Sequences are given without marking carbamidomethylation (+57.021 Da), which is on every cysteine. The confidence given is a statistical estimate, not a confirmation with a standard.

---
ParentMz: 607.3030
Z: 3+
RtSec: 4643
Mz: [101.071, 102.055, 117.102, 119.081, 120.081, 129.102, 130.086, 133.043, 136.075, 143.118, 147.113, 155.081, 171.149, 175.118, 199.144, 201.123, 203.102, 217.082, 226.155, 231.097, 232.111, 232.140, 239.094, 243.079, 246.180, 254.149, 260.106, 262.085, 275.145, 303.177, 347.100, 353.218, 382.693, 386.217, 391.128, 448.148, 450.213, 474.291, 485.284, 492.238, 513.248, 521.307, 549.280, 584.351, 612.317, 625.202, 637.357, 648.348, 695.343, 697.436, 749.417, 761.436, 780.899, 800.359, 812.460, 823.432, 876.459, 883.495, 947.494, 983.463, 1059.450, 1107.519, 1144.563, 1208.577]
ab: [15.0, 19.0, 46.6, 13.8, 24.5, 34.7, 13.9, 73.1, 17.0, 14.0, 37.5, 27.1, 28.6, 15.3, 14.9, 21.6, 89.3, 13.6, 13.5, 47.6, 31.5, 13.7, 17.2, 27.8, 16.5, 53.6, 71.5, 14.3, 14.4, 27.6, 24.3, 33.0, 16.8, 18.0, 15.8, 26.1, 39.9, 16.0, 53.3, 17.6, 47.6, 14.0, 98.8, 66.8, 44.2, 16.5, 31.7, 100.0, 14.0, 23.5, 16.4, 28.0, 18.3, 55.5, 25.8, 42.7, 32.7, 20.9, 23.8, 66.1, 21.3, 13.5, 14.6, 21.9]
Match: VCPGVVTCADIVVM[Oxidation]AGR
Confidence: confident
Modifications: oxidation on M14
Monoisotopic mass: 1818.8790 Da
Share of listed intensity explained: 54%
Source protein: peroxidase (AXG93_1847s1510, A0A176VIS0)
Precursor neutral mass: 1818.887 Da
Order taken from the database: V1-C2, P3-V5
Annotated peaks: 133.043 is C(cam) immonium; 175.118 is y(1); 232.111 is a(2); 232.140 is y(2); 254.149 is int PGV; 260.106 is b(2); 275.145 is y(5)++; 303.177 is y(3); 347.100 is int CAD; 353.218 is int PGVV; 386.217 is y(4)-CH4SO; 448.148 is int TCAD; 450.213 is y(4); 485.284 is y(5)-CH4SO; 513.248 is b(5); 549.280 is y(5); 584.351 is y(6)-CH4SO; 612.317 is b(6); 648.348 is y(6); 697.436 is y(7)-CH4SO; 761.436 is y(7); 780.899 is y(15)++; 812.460 is y(8)-CH4SO; 876.459 is y(8); 883.495 is y(9)-CH4SO; 947.494 is y(9); 1059.450 is b(10); 1107.519 is y(10); 1208.577 is y(11)

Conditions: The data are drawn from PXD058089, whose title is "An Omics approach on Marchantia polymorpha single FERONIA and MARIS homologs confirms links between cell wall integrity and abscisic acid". Sample species: Marchantia polymorpha. Sample details: run type: fraction series; material: thallus with rhizoids; pooled conditions: Tak-1, Tak-2, Mpfer-1, Mpmri-1; extract: strong cation exchange fractionation; fraction: SCX fraction 5. Proteins were proteolysed with trypsin. Setup: Q Exactive Plus, HCD.